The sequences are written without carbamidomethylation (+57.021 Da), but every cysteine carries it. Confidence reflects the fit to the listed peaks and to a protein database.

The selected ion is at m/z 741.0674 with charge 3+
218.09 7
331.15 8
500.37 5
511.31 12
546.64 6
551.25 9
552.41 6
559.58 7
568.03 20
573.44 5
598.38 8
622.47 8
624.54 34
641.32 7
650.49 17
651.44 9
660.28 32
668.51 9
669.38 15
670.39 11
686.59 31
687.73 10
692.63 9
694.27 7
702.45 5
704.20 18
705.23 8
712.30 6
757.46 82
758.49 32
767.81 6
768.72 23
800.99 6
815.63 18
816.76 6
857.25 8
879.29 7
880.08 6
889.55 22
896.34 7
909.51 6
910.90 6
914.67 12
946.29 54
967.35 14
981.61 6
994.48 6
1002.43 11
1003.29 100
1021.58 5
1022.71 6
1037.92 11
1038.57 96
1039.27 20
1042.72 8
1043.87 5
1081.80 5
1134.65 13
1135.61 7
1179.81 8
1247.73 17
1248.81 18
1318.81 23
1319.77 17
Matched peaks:
- y2 +AQ, 218.09
- y3 +L, 331.15
- y7, 815.63
- y8 +V, 914.67
- y9 +Q, 1042.72
- b6, 573.44
- b7 +L, 686.59
- b8 +A, 757.46
- b12, 1179.81
- b14++ +QV, 704.20
- b17++ +DQQ, 889.55
- b18++ +L, 946.29
- b7-H2O, 668.51
- b7 iso1, 687.73
- b8 iso1, 758.49
- y7 iso1, 816.76
- y9 iso1, 1043.87
Interpretation: FVASPALAPPEVQVDQQLLAQ
Confidence: highly likely, 90%
Precursor neutral mass: 2220.180 Da | Cleavage: one end was not made by the enzyme

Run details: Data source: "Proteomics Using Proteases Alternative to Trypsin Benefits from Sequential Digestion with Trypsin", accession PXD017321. The sample was taken from Schizosaccharomyces pombe OY26. The sample: strain: oy26; material: whole cell lysate; extract: in-gel digest with GluC. Protein digestion was performed with Glu-C. Mass spectrometer LTQ Orbitrap Elite, fragmentation CID. Fragment tolerance: 0.5 m/z.